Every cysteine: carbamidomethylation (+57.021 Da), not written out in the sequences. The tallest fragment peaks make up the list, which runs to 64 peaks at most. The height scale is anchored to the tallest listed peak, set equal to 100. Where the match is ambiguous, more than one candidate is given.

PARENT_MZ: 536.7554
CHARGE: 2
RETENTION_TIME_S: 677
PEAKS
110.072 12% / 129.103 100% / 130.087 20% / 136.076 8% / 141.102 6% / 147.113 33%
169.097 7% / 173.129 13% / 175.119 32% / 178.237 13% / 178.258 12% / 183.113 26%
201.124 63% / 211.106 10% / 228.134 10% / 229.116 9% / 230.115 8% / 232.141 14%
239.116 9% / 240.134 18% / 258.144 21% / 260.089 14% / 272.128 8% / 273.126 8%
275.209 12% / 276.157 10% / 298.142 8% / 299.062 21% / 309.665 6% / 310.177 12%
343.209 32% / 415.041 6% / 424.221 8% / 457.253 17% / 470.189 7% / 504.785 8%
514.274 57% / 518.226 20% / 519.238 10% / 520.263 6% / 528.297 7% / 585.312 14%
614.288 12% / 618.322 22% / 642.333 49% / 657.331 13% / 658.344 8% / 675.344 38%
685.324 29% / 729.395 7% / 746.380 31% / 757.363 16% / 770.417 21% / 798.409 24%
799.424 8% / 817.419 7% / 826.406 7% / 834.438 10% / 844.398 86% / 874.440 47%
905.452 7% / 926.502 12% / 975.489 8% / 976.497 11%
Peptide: EVSDGAGPQGR - 99%
Mods: none | Chemical formula: C42H69N15O18 | Calculated monoisotopic mass: 1071.4945 Da | Intensity explained: 33% | Backbone bonds with an ion: 8 of 10 | Observed mass: 1071.496 Da
Labelled peaks: 175.119 -> y1, 201.124 -> a2, 211.106 -> b2-H2O, 229.116 -> b2, 232.141 -> y2, 260.089 -> internal-SDG, 298.142 -> b3-H2O, 457.253 -> y4, 470.189 -> b5-H2O, 514.274 -> y5, 585.312 -> y6, 642.333 -> y7, 757.363 -> y8, 844.398 -> y9

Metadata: The sample analysed here came from Moorella thermoacetica ATCC 39073. Sample details: strain: ATCC 39073. Proteins were cut into peptides with trypsin. Acquisition details: instrument Orbitrap Fusion Lumos, fragmentation HCD.